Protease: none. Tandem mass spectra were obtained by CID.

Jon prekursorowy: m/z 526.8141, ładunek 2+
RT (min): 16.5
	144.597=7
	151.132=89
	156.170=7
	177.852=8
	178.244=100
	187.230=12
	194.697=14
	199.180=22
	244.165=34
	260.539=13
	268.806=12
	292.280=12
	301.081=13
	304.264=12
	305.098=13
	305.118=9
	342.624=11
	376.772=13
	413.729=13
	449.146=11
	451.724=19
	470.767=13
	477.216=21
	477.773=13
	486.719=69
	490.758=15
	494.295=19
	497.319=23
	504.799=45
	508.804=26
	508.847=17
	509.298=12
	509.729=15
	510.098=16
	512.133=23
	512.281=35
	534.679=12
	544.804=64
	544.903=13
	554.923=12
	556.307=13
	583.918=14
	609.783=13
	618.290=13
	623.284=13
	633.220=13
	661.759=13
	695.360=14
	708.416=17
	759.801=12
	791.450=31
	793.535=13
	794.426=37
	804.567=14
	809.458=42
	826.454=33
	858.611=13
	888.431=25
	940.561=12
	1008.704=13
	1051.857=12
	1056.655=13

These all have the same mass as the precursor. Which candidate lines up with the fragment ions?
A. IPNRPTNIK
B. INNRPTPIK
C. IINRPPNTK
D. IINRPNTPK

Chosen: D (IINRPNTPK). Matched b and y ions: 0 for A, 0 for B, 4 for C and 7 for D.

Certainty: very likely, 95%
Fragment assignments: 199.180 a2, 244.165 y2, 413.729 y7²⁺, 497.319 b4, 556.307 y5, 708.416 b6, 791.450 b7-H2O, 809.458 b7, 826.454 y7